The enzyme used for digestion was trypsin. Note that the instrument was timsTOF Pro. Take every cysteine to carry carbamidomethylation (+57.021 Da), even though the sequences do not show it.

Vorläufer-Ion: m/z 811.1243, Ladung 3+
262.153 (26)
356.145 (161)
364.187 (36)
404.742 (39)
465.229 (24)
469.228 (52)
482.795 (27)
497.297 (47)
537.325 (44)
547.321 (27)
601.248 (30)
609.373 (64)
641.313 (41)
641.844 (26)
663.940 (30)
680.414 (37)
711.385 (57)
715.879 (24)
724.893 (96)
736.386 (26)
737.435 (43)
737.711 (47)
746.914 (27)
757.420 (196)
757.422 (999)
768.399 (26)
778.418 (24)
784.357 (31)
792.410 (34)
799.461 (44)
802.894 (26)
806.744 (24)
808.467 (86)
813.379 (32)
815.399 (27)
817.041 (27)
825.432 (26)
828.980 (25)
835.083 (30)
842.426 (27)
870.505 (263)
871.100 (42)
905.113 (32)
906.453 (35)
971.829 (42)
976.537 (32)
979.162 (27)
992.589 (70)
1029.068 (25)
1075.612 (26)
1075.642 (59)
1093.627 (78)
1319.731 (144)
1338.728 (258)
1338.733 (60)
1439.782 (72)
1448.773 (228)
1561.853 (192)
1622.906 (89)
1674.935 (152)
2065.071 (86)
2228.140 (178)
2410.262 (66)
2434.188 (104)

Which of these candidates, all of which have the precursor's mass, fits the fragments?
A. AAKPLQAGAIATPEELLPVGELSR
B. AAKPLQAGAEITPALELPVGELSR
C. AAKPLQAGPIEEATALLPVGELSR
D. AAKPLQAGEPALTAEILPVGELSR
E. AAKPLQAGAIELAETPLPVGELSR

Option A.

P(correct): 99%
Interpreted peaks: y8 = 870.51 | y12 = 1338.73 | b15 = 1448.77 | y7 = 757.42 | b16 = 1561.85 | int PEE = 356.15 | b17 = 1674.94 | b14 = 1319.73 | b15(2+) = 724.89 | b9 = 808.47 | b12 = 1093.63 | y13 = 1439.78 | b11 = 992.59 | b6 = 609.37 | y13-H2O(2+) = 711.39 | int PEEL = 469.23 | b8 = 737.44 | b9(2+) = 404.74 | b7 = 680.41 | b12(2+) = 547.32 | y14-H2O(2+) = 746.91 | b12-H2O = 1075.61 | y2 = 262.15 | b17-H2O(2+) = 828.98 | b21(2+) = 1029.07 | b15-H2O(2+) = 715.88